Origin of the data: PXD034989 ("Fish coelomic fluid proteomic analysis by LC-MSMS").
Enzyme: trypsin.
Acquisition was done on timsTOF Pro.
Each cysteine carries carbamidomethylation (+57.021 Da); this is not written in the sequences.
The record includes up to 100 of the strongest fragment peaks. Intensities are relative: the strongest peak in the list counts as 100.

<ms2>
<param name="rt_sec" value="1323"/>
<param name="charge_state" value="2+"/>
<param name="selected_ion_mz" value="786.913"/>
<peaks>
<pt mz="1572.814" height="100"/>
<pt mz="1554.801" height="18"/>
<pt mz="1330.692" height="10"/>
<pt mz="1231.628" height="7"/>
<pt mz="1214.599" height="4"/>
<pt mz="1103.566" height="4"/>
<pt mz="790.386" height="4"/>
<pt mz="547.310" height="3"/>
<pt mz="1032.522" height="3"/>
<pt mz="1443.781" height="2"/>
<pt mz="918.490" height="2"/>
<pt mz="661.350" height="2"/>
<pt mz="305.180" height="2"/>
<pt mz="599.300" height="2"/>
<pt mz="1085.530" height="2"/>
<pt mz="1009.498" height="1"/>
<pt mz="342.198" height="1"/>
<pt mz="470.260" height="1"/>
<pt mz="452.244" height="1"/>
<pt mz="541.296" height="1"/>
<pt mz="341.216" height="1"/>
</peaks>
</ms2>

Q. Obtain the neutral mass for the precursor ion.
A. (m/z − 1.00728) × 2 = 1571.811 Da.

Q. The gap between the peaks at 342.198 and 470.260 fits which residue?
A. Between the peaks lies a gap of 128.062, matching glutamine (Q), for which the residue mass is 128.059.

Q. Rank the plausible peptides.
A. ELVQANKENLESAK
ID confidence: secure

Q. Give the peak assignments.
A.
mz,ion
305.180,y3+
547.310,y5+
661.350,y6+
790.386,y7+
918.490,y8+
1032.522,y9+
1103.566,y10+
1231.628,y11+
1330.692,y12+
1443.781,y13+
342.198,b3+
470.260,b4+
541.296,b5+
1214.599,y11-NH3+
452.244,b4-H2O+
1009.498,b9-NH3+
1572.814,parent+
341.216,int(LVQ)

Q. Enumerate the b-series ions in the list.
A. b3, b4 and b5.

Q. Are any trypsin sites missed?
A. 1, namely after K7.

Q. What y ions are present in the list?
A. y3, y5, y6, y7, y8, y9, y10, y11, y12 and y13.